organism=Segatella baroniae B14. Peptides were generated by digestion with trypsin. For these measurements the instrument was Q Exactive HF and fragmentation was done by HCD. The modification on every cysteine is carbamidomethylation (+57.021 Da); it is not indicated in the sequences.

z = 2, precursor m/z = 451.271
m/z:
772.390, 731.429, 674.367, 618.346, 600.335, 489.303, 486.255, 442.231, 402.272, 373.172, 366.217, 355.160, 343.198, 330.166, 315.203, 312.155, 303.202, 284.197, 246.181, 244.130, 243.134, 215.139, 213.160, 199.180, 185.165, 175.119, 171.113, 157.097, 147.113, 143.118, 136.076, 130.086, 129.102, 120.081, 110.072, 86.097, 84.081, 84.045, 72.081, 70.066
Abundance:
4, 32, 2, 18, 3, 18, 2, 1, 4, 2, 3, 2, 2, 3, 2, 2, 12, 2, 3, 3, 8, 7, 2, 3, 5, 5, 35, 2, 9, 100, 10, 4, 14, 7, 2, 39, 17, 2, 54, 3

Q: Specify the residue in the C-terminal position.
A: That is lysine (K).

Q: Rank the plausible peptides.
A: AVLESVGVK
Probability: 99%
Other contenders: none found

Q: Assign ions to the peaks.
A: 143.118: a2+; 72.081: immonium V; 86.097: immonium L/I; 171.113: b2+; 731.429: y7+; 489.303: y5+; 618.346: y6+; 84.081: immonium K-NH3; 129.102: y1-H2O+; 303.202: y3+; 147.113: y1+; 243.134: LE internal; 215.139: LE-CO internal; 185.165: VL-CO internal; 402.272: y4+; 130.086: y1-NH3+; 600.335: y6-H2O+; 246.181: y2+; 366.217: y7++; 244.130: SVG internal; 330.166: LES internal; 312.155: LES-H2O internal; 84.045: immonium E-H2O; 284.197: b3+; 157.097: VG internal; 343.198: SVGV internal; 373.172: ESVG internal; 213.160: VL internal

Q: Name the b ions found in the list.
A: b2 and b3.